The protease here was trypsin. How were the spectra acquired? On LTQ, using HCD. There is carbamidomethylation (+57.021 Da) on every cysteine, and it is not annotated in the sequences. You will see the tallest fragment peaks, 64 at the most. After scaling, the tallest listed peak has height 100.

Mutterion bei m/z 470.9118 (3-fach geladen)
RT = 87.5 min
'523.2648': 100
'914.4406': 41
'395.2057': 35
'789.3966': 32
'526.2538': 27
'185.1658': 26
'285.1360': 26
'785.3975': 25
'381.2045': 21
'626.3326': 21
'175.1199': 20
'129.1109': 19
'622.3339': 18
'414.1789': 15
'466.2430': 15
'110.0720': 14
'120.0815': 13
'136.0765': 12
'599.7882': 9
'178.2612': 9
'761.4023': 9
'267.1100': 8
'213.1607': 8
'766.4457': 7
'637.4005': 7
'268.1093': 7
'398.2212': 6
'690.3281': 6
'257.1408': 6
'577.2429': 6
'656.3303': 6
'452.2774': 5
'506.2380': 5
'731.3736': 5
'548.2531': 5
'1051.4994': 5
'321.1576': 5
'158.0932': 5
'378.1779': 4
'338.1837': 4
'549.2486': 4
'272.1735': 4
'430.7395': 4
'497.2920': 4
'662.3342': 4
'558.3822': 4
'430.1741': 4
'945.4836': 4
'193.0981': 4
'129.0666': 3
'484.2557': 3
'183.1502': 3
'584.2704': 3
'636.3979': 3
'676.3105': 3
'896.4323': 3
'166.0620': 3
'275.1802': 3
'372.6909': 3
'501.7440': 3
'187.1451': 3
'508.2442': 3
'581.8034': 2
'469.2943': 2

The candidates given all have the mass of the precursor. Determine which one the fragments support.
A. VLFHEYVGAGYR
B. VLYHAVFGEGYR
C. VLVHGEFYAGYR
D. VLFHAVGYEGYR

Candidate A, VLFHEYVGAGYR. b and y ions that find a matching peak: 17 for A, 7 for B, 8 for C and 10 for D.

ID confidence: 0.99
Peaks accounted for:
175.1199 y_1
338.1837 y_2
395.2057 y_3
466.2430 y_4
523.2648 y_5
622.3339 y_6
785.3975 y_7
914.4406 y_8
1051.4994 y_9
526.2538 y_9²⁺
599.7882 y_10²⁺
656.3303 y_11²⁺
213.1607 b_2
497.2920 b_4
626.3326 b_5
789.3966 b_6
945.4836 b_8
158.0932 y_1-NH3
321.1576 y_2-NH3
378.1779 y_3-NH3
506.2380 y_5-NH3
896.4323 y_8-H2O
185.1658 a_2
469.2943 a_4
761.4023 a_6
129.0666 internal GA
257.1408 internal FH-CO
267.1100 internal HE
285.1360 internal FH
398.2212 internal LFH
414.1789 internal FHE
430.1741 internal HEY
577.2429 internal FHEY
110.0720 imm. H
120.0815 imm. F
136.0765 imm. Y